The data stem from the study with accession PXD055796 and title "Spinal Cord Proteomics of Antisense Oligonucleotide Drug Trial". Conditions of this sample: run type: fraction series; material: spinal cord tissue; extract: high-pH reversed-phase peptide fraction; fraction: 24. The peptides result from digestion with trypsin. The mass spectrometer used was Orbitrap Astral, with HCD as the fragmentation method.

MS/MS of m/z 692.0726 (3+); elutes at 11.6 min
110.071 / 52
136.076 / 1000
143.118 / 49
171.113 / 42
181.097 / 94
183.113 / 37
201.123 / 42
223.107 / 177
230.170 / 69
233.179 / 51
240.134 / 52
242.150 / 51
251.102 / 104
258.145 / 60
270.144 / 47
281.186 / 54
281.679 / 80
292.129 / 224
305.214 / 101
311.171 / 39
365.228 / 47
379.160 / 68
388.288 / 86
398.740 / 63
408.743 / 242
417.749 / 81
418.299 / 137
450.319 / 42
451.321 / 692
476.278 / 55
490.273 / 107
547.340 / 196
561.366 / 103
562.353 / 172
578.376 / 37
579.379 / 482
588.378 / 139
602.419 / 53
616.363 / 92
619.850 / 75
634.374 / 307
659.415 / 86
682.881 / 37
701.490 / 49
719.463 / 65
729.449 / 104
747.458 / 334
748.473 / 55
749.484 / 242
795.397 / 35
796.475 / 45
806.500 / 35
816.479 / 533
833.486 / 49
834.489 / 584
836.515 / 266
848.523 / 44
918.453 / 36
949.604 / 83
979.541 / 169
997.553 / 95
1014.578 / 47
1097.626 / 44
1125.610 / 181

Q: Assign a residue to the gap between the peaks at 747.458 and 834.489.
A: The gap comes to 87.031. The residue that fits is serine (S), residue mass 87.032.

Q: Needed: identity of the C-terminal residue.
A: Residue: lysine (K).

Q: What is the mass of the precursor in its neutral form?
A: 2073.196 Da; that is (m/z − 1.00728) times 3.

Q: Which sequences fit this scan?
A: (+304.21)-LESLSYQLSGLQK(+304.21)
Confidence in the match: confident, 99%

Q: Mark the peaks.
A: 451.321 -> y1 | 579.379 -> y2 | 749.484 -> y4 | 836.515 -> y5 | 949.604 -> y6 | 418.299 -> b1 | 547.340 -> b2 | 634.374 -> b3 | 747.458 -> b4 | 834.489 -> b5 | 997.553 -> b6 | 1125.610 -> b7 | 561.366 -> y2-H2O | 562.353 -> y2-NH3 | 281.679 -> y2-NH3++ | 616.363 -> b3-H2O | 729.449 -> b4-H2O | 816.479 -> b5-H2O | 979.541 -> b6-H2O | 719.463 -> a4 | 806.500 -> a5 | 143.118 -> internal-GL-CO | 171.113 -> internal-GL | 183.113 -> internal-SL-H2O | 201.123 -> internal-SL | 223.107 -> internal-SY-CO | 240.134 -> internal-LSG-H2O | 242.150 -> internal-QL | 251.102 -> internal-SY | 258.145 -> internal-LSG | 292.129 -> internal-YQ | 379.160 -> internal-SYQ | 136.076 -> Y immonium | 305.214 -> cleaved tag

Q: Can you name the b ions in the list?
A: b1, b2, b3, b4, b5, b6 and b7.